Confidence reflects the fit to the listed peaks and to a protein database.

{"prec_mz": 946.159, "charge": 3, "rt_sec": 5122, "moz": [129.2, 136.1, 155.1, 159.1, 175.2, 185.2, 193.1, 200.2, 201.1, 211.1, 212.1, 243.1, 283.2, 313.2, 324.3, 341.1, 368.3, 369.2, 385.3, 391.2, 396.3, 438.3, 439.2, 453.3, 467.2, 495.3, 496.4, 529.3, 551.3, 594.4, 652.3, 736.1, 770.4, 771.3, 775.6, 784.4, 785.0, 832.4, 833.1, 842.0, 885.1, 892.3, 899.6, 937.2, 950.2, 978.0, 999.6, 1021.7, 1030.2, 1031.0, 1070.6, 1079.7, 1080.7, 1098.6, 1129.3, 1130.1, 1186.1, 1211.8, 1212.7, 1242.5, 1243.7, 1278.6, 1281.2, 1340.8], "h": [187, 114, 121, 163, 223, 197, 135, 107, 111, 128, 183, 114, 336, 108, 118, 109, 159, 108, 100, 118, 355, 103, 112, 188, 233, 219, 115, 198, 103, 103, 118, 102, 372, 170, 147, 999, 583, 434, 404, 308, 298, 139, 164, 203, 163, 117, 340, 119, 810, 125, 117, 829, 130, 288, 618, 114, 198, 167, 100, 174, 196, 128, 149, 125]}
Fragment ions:
175.2  y1
185.2  b2
368.3  a5
396.3  b5
467.2  b6
529.3  y5
736.1  y15 2+
784.4  y16 2+
842.0  y17 2+
885.1  y27 3+
899.6  y18 2+
950.2  y19 2+
1030.2  y20 2+
1070.6  y10-NH3 or y21-H2O 2+
1079.7  y21 2+
1129.3  y22 2+
1278.6  y26 2+
Hits: {"IAPGGALVVC(+57.02)TDDPGAAALADRTDALGIR": "near certain"}
Molecular formula: C120H202N36O41S; Share of listed intensity explained: 42%; Bonds covered: 14 of 28; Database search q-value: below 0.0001; From protein: UDP-N-acetylmuramate--L-alanine ligase (murC, A0R015); Neutral mass: 2835.455 Da

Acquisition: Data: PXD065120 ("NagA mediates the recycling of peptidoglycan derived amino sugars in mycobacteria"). The analysed material came from Mycolicibacterium smegmatis. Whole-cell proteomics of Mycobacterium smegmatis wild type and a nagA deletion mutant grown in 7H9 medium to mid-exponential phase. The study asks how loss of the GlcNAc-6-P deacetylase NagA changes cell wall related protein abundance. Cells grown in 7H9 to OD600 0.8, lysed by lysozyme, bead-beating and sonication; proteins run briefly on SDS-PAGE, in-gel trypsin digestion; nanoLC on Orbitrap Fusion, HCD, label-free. Recorded for this sample: material: whole cells; medium: Middlebrook 7H9; time: mid-exponential phase (OD600 0.8); genotype: nagA deletion mutant. Proteolytic enzyme: trypsin. Spectra from Orbitrap Fusion. The fragment scans are low resolution (about ±0.5 m/z).